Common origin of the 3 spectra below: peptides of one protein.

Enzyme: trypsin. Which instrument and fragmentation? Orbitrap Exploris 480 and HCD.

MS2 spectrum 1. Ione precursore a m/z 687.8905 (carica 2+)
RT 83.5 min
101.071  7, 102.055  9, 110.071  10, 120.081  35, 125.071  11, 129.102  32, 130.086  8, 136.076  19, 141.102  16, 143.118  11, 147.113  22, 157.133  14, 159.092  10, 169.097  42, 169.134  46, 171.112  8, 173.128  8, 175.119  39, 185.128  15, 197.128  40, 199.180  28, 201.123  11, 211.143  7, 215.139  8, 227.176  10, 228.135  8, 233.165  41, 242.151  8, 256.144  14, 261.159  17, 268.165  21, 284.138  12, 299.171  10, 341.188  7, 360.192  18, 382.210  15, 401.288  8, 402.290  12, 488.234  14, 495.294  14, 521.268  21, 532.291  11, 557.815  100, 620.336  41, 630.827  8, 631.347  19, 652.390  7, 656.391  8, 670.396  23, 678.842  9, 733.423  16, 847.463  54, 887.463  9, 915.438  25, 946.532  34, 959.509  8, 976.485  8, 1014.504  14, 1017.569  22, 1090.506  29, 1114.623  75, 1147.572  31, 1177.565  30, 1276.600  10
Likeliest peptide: IFPAVNIVASSTR
Probability correct: 99%
Peak identities: imm F 120.08 | y1 175.12 | a2 233.17 | b2 261.16 | PAV internal 268.17 | PAVN internal 382.21 | PAVNI internal 495.29 | y5 521.27 | y11(2+) 557.82 | y6 620.34 | y12(2+) 631.35 | y7 733.42 | y8 847.46 | y9 946.53 | y10 1017.57 | y11 1114.62

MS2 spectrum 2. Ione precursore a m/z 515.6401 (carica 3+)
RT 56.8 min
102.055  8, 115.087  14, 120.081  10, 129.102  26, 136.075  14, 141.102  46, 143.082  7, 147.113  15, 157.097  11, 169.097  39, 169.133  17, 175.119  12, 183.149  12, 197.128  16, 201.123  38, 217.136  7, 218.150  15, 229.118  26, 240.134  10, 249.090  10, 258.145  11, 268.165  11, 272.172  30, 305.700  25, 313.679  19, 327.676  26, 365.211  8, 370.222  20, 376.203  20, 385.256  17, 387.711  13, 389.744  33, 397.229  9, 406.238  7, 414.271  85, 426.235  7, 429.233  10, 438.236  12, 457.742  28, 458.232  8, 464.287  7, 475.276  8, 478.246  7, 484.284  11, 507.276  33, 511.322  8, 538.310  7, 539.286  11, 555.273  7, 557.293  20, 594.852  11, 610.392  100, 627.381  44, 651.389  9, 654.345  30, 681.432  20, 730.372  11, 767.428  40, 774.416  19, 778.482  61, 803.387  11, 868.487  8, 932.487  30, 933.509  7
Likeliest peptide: VEEKAPIPAPVPVAK
Probability correct: 99%
Peak identities: imm E 102.06 | y1-H2O 129.10 | AP-CO internal 141.10 | y1 147.11 | AP internal 169.10 | PV-CO internal 169.13 | PV internal 197.13 | a2 201.12 | y2 218.15 | b2 229.12 | APV internal 268.17 | y6(2+) 305.70 | b6(2+) 327.68 | y8(2+) 389.74 | y4 414.27 | EKAP internal 426.24 | PVPVA internal 464.29 | b5-H2O 539.29 | b5 557.29 | y6 610.39 | b6 654.35 | y7 681.43 | b7 767.43 | y8 778.48
Probable second peptide in the scan: VGTM(+15.99)IEIPR/2 at m/z 516.28, with b2 157.10 | y1 175.12 | b3 258.15 | y2 272.17 | y3 385.26 | y5 627.38 | y6 774.42 | y8 932.49

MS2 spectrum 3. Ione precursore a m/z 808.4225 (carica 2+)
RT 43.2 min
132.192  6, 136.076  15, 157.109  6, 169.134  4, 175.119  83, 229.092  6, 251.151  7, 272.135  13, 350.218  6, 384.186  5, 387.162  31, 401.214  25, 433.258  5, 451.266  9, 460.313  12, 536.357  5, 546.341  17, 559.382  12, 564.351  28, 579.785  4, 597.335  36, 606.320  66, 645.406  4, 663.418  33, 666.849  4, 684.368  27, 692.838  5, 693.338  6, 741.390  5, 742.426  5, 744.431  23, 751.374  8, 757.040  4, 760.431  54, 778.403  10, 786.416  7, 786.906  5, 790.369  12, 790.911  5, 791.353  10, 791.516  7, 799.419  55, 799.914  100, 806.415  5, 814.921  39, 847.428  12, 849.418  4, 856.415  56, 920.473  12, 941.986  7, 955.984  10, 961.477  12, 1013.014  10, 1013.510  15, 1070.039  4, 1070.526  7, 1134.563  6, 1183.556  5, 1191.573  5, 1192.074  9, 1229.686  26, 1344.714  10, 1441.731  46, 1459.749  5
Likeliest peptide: RDDLLQDKQTLDR
Probability correct: 99%
Peak identities: y1-H2O 157.11 | y1 175.12 | b2 272.14 | b3 387.16 | b6 741.39 | y6-H2O 742.43 | y6 760.43 | prec-H2O(2+) 799.42 | prec-NH3(2+) 799.91 | b7 856.42 | y10 1229.69 | y11 1344.71 | b12 1441.73 | y12 1459.75
Probable second peptide in the scan: NNNPRPVQQQRPAQPNANNENYSPVPER/4 at m/z 807.89, with b2 229.09 | y3 401.21 | y5 597.34 | y6 684.37 | y7 847.43 | b8 920.47 | y8 961.48

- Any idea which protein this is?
  Transcription termination factor Rho (rho, A0A412YG08, Bacteroides intestinalis).

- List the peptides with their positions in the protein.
  VEEKAPIPAPVPVAK (158-172), IFPAVNIVASSTR (625-637), RDDLLQDKQTLDR (638-650).

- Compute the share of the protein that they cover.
  6% (41 of 689 residues).